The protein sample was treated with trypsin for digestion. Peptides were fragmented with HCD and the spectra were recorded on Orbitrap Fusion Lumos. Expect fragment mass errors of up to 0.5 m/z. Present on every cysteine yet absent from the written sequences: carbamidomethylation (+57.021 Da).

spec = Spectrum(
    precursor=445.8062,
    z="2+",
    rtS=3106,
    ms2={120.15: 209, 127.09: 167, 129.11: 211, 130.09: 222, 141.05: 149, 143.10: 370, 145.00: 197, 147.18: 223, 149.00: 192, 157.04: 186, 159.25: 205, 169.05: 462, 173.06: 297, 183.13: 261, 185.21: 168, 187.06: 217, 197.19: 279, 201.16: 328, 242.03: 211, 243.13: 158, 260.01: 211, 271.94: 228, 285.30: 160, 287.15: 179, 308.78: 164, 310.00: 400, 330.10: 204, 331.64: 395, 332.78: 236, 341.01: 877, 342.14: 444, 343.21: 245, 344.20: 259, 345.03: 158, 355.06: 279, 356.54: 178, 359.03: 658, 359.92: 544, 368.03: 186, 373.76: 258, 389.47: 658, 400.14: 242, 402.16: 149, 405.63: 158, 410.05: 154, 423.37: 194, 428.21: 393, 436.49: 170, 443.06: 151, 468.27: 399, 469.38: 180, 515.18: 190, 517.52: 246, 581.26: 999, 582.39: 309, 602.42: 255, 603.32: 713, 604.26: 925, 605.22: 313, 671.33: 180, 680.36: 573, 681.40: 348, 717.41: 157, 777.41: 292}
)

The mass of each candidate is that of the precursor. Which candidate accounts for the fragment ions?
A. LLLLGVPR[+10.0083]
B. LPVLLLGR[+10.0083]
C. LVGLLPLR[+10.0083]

LPVLLLGR[+10.0083], option B.

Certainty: 99%
Peak identities: y1 +R[+10.0083] = 185.21, y2 +G = 242.03, y3 +L = 355.06, y4 +L = 468.27, y5 +L = 581.26, y6 +V = 680.36, y6^2 = 341.01, y7 +P = 777.41, y7^2 = 389.47, b3 +LPV = 310.00, b4 +L = 423.37, a2 = 183.13, y5 iso1 = 582.39